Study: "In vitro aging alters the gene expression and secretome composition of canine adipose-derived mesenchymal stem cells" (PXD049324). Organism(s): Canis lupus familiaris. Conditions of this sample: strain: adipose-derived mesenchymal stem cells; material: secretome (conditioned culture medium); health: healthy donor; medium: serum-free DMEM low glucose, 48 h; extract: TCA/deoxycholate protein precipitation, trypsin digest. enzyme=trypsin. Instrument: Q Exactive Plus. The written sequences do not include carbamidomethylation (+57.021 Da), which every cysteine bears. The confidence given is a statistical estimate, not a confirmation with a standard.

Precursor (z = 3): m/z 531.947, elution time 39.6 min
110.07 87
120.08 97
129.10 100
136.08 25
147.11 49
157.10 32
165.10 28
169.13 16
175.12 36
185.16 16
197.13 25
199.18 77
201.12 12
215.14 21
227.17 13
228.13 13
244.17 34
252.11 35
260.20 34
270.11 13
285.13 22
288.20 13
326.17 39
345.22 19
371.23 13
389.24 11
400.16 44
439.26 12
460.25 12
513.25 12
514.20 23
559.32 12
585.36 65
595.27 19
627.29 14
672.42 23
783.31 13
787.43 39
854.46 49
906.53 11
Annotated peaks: 110.07 -> imm(H), 120.08 -> imm(F), 129.10 -> y1-H2O, 147.11 -> y1, 169.13 -> int PV-CO, 197.13 -> int PV, 199.18 -> a2, 227.17 -> b2, 252.11 -> int HN, 260.20 -> y2, 270.11 -> int PGD, 285.13 -> int FH, 326.17 -> int PVE, 371.23 -> y3-H2O, 389.24 -> y3, 400.16 -> int DFH, 439.26 -> int PVEI, 513.25 -> int IDFH, 585.36 -> y5, 595.27 -> int PGDPVE, 854.46 -> y8
Candidate: IIDFHNPGDPVEIK
Assignment confidence: 90%
Also possible: none close
Modifications: none
Bonds covered: 6 of 13
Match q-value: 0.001
Source protein: peptidylprolyl isomerase (FKBP10, A0A8C0YU11)
Location: 370-383
Protein's organism: Canis lupus
Observed mass: 1592.819 Da
Order not fixed by the main ion series: D3-N6, P7-D9, P10-V11